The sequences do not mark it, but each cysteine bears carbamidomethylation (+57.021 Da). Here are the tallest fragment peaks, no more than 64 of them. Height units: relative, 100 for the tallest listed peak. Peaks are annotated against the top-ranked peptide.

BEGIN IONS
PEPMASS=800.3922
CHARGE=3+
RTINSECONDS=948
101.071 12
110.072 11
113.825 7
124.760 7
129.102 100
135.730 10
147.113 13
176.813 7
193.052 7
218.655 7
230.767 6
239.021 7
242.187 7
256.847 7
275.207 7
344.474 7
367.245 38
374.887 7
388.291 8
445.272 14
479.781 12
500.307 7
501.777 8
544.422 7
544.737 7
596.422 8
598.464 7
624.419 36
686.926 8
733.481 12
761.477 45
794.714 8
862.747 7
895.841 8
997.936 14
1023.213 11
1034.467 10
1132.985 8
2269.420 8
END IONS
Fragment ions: 147.113 is y1; 275.207 is y2; 388.291 is y3; 1034.467 is y9; 624.419 is b5; 761.477 is b6; 445.272 is b7^2+; 129.102 is y1-H2O; 479.781 is b8-H2O^2+; 997.936 is b17-NH3^2+; 596.422 is a5; 733.481 is a6; 794.714 is p-NH3^3+; 101.071 is imm. Q; 110.072 is imm. H
Peptide call: ILRQLHQSCQTDDGEDDLKK
Confidence: good
Modifications: only the fixed ones; Molecular formula: C98H163N31O37S; Monoisotopic mass: 2398.1547 Da; Precursor error: +0.0 ppm; Share of listed intensity explained: 60%; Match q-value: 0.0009; Neutral mass: 2398.155 Da

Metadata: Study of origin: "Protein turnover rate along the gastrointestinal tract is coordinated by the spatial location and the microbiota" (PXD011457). Sample organism: Mus musculus. The sample: fraction: SAX fraction pH 3. Proteolysis was carried out with trypsin. Fragmentation by HCD.